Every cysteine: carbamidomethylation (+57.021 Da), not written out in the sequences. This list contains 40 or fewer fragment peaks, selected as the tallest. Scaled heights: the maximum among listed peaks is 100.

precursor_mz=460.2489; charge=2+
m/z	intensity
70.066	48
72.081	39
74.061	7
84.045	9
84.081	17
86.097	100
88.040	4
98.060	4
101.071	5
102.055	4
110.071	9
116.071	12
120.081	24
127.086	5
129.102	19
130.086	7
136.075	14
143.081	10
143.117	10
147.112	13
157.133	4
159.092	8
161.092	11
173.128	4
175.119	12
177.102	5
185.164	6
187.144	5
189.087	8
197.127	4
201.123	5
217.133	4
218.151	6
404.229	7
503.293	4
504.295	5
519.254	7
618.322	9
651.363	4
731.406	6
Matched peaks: Imm-V (72.081) | Imm-T (74.061) | Imm-K-NH3 (84.081) | Imm-L/I (86.097) | Imm-D (88.040) | y1-H2O (129.102) | y1-NH3 (130.086) | y1 (147.112) | Imm-W (159.092) | a2 (161.092) | b2 (189.087) | y2-NH3 (201.123) | y2 (218.151) | y3 (404.229) | y4 (519.254) | y5 (618.322) | y6 (731.406)
Potential peptides:
- STIVDWAK 99%
Calculated mass: 918.4811 Da
Mass error: +2.4 ppm
Explained intensity: 56%
Bonds covered: 6 of 7
Taxon: Phaeodactylum tricornutum
Residues the ladder does not order: S1-T2

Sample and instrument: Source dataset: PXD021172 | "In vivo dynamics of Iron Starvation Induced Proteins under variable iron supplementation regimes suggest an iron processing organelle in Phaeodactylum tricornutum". Organism(s): Phaeodactylum tricornutum. Conditions of this sample: material: cells. Digest: trypsin. MS instrument: Q Exactive Plus.